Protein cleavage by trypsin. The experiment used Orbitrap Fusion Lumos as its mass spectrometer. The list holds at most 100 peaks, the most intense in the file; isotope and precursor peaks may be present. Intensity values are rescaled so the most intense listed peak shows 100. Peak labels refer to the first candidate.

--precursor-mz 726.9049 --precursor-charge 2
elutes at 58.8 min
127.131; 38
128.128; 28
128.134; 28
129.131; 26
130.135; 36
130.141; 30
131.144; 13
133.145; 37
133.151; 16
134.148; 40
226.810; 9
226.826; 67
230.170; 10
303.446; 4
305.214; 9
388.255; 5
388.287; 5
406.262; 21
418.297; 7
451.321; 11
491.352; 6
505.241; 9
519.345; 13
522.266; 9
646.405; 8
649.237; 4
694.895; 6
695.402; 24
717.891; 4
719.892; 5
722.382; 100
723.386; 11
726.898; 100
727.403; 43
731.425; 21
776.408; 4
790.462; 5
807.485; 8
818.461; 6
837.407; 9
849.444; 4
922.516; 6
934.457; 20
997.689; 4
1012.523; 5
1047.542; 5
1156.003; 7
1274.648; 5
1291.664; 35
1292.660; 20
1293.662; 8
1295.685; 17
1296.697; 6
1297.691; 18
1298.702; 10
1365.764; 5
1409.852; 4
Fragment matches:
ion	m/z
reporter	127.131
reporter	128.128
reporter	128.134
reporter	129.131
reporter	130.135
reporter	130.141
reporter	131.144
reporter	133.145
reporter	133.151
reporter	134.148
whole tag	305.214
b1	406.262
a2	491.352
y4-NH3	505.241
b2	519.345
y4	522.266
prec-H2O++	717.891
y6	722.382
y6 isotope	723.386
prec++	726.898
prec++ isotope	727.403
b4	731.425
a5	790.462
b5	818.461
y7	837.407
y8	934.457
y9	1047.542
Top hit: (+304.21)-TLPN(+0.98)SLPSYR [confident]
PTMs: a TMTpro tag on the N-terminus and deamidation on N4 | Chemical formula: C59[13C]7H106N14[15N]2O20 | Precursor error: +0.5 ppm | Share of listed intensity explained: 67% | Bonds covered: 6 of 9 | Source protein: Putative signal peptide protein containing LysM motif (Bd2473, Q6MKC8) | Protein positions: 251-260 | Species: Bdellovibrio bacteriovorus | Measured neutral mass: 1451.795 Da